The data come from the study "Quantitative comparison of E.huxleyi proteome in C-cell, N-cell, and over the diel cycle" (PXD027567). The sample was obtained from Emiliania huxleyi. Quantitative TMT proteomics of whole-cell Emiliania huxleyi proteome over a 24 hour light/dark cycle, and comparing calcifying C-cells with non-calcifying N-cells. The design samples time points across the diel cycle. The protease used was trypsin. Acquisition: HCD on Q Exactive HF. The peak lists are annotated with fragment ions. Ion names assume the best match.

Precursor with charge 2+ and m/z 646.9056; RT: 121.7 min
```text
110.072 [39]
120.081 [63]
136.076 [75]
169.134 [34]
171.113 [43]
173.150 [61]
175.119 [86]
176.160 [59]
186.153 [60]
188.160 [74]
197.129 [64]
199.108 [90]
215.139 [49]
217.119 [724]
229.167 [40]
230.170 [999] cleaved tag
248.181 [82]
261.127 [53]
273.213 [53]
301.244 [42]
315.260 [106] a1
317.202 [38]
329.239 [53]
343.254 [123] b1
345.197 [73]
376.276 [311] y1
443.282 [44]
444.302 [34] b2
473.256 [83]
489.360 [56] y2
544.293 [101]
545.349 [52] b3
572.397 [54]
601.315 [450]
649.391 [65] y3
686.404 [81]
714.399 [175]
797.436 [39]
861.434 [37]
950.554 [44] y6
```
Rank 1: (tmt)-LTTVC(cam)IK(tmt) (very strong)
Modifications: a TMT 6/10/11-plex tag on the N-terminus, carbamidomethylation on C5 and a TMT 6/10/11-plex tag on K7
Monoisotopic mass: 1291.7939 Da
Precursor mass error: +2.1 ppm
Intensity explained: 37%
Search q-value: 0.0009
Precursor neutral mass: 1291.797 Da